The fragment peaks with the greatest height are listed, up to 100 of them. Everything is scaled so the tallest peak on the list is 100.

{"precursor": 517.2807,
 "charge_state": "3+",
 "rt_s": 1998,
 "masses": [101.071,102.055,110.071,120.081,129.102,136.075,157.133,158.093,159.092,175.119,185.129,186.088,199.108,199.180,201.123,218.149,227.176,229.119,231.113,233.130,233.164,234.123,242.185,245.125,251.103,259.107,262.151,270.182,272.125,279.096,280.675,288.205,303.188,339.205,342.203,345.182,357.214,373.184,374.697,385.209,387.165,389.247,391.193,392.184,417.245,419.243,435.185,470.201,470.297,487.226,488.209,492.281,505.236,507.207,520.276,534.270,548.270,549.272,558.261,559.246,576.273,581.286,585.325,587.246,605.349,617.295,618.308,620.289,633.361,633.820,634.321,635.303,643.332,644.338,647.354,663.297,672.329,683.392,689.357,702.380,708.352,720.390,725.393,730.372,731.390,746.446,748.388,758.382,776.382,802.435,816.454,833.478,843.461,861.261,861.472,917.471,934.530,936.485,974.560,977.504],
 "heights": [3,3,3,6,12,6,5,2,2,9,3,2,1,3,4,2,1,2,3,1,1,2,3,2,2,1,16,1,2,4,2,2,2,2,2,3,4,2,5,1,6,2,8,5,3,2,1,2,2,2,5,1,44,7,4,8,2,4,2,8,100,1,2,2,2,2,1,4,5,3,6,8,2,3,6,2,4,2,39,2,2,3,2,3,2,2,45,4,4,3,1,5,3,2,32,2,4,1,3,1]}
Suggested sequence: IKDYLDILANESR [high, 98%]
Modified residues: none
Intensity explained: 74%
Cleavages seen: 11 of 12
Source protein: DNA topoisomerase (ATP-hydrolyzing) (Amuc_1286, B2URM6)
Residues: 471-483
Measured neutral mass: 1548.820 Da
Peaks accounted for:
imm. E	102.055
imm. Y	136.075
int. LA-CO	157.133
y1-NH3+	158.093
y1+	175.119
int. LA	185.129
int. AN	186.088
int. IL-CO	199.180
int. LD-CO	201.123
int. IL	227.176
int. LD	229.119
b2+	242.185
y2-NH3+	245.125
int. DY-CO	251.103
y2+	262.151
int. DY	279.096
b3-H2O+	339.205
int. LDI	342.203
y6++	345.182
b3+	357.214
y3-H2O+	373.184
b6++	374.697
y3+	391.193
int. DYL	392.184
y4-H2O+	487.226
y4-NH3+	488.209
a4+	492.281
y4+	505.236
int. DYLD	507.207
b4+	520.276
y5-H2O+	558.261
y5-NH3+	559.246
y5+	576.273
b5+	633.361
y6-NH3+	672.329
y6+	689.357
a6+	720.390
b6-H2O+	730.372
b6+	748.388
y7+	802.435
a7+	833.478
b7-H2O+	843.461
b7+	861.472
y8+	917.471
b8+	974.560

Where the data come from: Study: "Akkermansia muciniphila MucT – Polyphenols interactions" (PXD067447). In terms of species, the sample is from Akkermansia muciniphila ATCC BAA-835. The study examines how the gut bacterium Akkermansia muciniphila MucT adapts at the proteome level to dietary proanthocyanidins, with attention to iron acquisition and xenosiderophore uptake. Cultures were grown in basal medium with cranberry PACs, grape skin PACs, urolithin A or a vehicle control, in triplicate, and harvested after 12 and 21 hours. Sample details: strain: MucT (ATCC BAA-835); material: cells; medium: basal medium; treatment: vehicle control; time: 21 h. Proteolytic enzyme: trypsin. These are HCD spectra acquired on Orbitrap Exploris 480.